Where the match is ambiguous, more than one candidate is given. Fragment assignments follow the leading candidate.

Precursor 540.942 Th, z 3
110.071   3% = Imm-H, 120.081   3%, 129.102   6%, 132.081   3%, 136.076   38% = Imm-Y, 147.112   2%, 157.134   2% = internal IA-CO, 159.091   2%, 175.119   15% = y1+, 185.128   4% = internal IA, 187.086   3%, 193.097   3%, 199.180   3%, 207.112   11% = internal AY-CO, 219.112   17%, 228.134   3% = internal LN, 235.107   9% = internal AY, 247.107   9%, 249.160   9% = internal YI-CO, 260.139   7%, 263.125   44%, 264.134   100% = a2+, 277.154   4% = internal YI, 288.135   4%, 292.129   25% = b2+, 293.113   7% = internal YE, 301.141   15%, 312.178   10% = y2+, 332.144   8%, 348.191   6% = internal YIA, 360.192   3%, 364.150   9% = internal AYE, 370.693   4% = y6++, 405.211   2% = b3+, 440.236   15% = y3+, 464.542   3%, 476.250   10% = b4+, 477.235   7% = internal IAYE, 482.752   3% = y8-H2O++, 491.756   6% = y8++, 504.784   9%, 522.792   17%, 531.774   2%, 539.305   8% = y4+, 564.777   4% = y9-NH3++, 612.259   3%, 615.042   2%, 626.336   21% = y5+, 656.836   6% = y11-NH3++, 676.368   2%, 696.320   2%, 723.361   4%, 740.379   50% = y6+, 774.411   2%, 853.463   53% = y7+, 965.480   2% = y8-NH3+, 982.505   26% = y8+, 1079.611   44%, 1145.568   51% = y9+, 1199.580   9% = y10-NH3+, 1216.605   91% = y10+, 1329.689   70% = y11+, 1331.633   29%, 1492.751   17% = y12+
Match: [+57.0215]-AYIAYELNSVQHR
P(correct): 0.80

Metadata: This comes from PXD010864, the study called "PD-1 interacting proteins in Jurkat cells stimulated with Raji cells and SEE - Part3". In terms of species, the sample is from Homo sapiens. Experimental condition: strain: Jurkat T cells with Raji B cells; material: cell lysate; extract: Strep-Tactin affinity purification of PD-1 complexes. Protein digestion was performed with trypsin. Run on Orbitrap Fusion Lumos. Where isotope peaks gave a fragment's charge, it was converted to its singly charged m/z.